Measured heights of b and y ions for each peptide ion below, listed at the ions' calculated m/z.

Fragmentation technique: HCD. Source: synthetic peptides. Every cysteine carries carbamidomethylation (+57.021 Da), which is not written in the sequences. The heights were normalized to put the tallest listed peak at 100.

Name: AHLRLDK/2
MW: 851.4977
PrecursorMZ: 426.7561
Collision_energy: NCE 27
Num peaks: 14
147.113 18 y1
209.103 79 b2
262.140 5 y2
296.190 1 b5++
322.187 9 b3
353.703 22 b6++
375.224 3 y3
391.238 89 y6++
478.288 5 b4
531.325 15 y4
591.373 4 b5
644.409 100 y5
706.399 33 b6
781.468 4 y6

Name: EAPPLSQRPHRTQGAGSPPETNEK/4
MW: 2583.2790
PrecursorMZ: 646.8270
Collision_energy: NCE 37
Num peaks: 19
147.113 18 y1
201.087 9 b2
276.155 11 y2
359.174 6 y6++
390.198 11 y3
407.701 20 y7++
491.243 20 y14+++
491.246 20 y4
620.289 6 y5
621.314 2 y17+++
623.322 6 b18+++
693.010 5 y19+++
717.341 33 y6
730.705 12 y20+++
763.056 100 y21+++
795.407 32 y22+++
814.394 15 y7
853.416 4 y16++
1144.081 5 y21++

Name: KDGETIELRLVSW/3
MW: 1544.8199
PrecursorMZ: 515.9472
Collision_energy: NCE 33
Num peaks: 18
205.097 97 y1
244.129 13 b2
292.129 100 y2
301.151 2 b3
391.198 1 y3
430.193 10 b4
504.282 4 y4
521.780 55 b9++
531.241 38 b5
578.322 51 b10++
627.856 75 b11++
644.325 15 b6
660.383 11 y5
671.372 64 b12++
886.452 1 b8
902.509 28 y7
1042.553 1 b9
1155.637 2 b10

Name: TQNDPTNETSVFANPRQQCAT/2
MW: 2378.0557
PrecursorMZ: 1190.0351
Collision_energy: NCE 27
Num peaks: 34
230.114 18 b2
344.156 4 b3
351.133 4 y3
459.183 26 b4
479.192 3 y4
556.236 1 b5
607.250 4 y5
657.284 6 b6
763.352 4 y6
771.327 7 b7
860.404 100 y7
900.369 15 b8
960.947 48 y17++
974.447 53 y8
1001.417 9 b9
1014.972 6 b18++
1018.461 5 y18++
1045.484 36 y9
1075.482 11 y19++
1088.449 5 b10
1094.987 5 b19++
1130.506 11 b20++
1139.511 1 y20++
1187.517 12 b11
1192.553 73 y10
1291.621 12 y11
1334.586 4 b12
1378.653 18 y12
1405.623 6 b13
1479.701 15 y13
1519.666 6 b14
1608.744 4 y14
1722.786 2 y15
1920.887 2 y17

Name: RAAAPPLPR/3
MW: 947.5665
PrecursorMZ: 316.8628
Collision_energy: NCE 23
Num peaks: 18
136.589 1 y2++
175.119 3 y1
185.614 1 b4++
228.146 1 b2
234.140 9 b5++
241.658 3 y4++
272.172 21 y2
282.666 2 b6++
290.184 19 y5++
299.183 7 b3
325.703 1 y6++
370.220 100 b4
385.256 8 y3
467.272 4 b5
482.309 69 y4
579.361 4 y5
650.398 1 y6
677.409 1 b7

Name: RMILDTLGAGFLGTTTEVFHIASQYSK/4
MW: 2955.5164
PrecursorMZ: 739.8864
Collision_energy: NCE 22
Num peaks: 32
147.113 3 y1
201.120 5 b3++
365.699 2 b6++
422.241 7 b7++
450.752 17 b8++
486.271 18 b9++
514.781 24 b10++
588.316 33 b11++
594.640 4 y16+++
629.344 3 b5
643.663 5 y17+++
644.858 23 b12++
662.670 3 y18+++
673.368 6 b13++
686.349 6 y19+++
705.357 15 y12++
723.892 2 b14++
730.392 13 b6
755.880 7 y13++
806.404 18 y14++
834.915 100 y15++
843.476 13 b7
852.771 6 y24+++
891.457 38 y16++
900.497 11 b8
964.991 11 y17++
971.534 7 b9
993.502 20 y18++
1028.556 16 b10
1029.021 3 y19++
1057.531 15 y20++
1175.624 9 b11

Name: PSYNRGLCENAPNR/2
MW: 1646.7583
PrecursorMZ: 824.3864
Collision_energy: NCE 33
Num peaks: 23
175.119 64 y1
185.092 12 b2
348.155 7 b3
386.215 46 y3
457.252 30 y4
462.198 8 b4
571.295 56 y5
593.791 14 y10++
596.264 14 b10++
618.299 29 b5
631.783 9 b11++
650.812 8 y11++
700.337 9 y6
732.344 11 y12++
775.860 9 y13++
788.405 11 b7
860.368 31 y7
973.452 13 y8
1030.474 100 y9
1077.478 42 b9
1191.521 29 b10
1262.558 54 b11
1473.654 28 b13

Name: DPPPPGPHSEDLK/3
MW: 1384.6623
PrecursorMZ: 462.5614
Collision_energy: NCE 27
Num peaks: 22
147.113 6 y1
213.087 18 b2
260.197 30 y2
310.140 4 b3
375.224 1 y3
407.193 1 b4
413.209 1 y7++
441.719 1 y8++
490.246 18 y9++
504.266 1 y4
506.230 5 b10++
538.772 59 y10++
561.267 1 b6
563.744 1 b11++
587.299 100 y11++
591.298 3 y5
635.825 1 y12++
728.357 1 y6
825.410 1 y7
882.432 1 y8
979.484 11 y9
1076.537 2 y10

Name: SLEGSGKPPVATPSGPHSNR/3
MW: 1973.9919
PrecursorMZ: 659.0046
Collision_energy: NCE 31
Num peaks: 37
175.119 3 y1
201.123 45 b2
257.130 2 y4++
305.656 5 y5++
330.166 9 b3
330.172 9 b7++
334.167 5 y6++
376.194 4 y3
377.683 6 y7++
378.698 2 b8++
387.187 2 b4
426.210 48 y8++
427.224 9 b9++
476.733 9 y9++
512.252 2 y10++
513.253 4 y4
531.241 2 b6
610.306 16 y5
610.313 16 y12++
658.839 96 y13++
659.336 100 b7
667.327 11 y6
722.886 3 y14++
751.397 4 y15++
754.359 14 y7
756.389 4 b8
794.913 4 y16++
823.424 24 y17++
851.412 73 y8
887.945 29 y18++
944.487 2 y19++
952.460 12 y9
1023.497 19 y10
1122.565 3 y11
1124.595 8 b12
1219.618 8 y12
1316.671 22 y13

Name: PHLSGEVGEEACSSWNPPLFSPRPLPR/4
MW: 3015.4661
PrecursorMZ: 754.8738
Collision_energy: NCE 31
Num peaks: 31
175.119 4 y1
235.119 8 b2
272.172 1 y2
348.203 2 b3
393.905 1 y10+++
411.751 1 y7++
426.256 12 y11+++
435.235 1 b4
453.719 4 b9++
482.309 2 y4
492.257 1 b5
518.241 10 b10++
553.759 5 b11++
590.353 12 y10++
621.299 9 b6
633.775 2 b12++
638.880 100 y11++
677.291 1 b13++
695.901 58 y12++
720.367 12 b7
777.389 5 b8
788.941 28 y13++
832.457 22 y14++
875.973 31 y15++
906.432 12 b9
955.988 18 y16++
991.507 5 y17++
1035.474 9 b10
1106.511 11 b11
1266.542 3 b12
1440.606 3 b14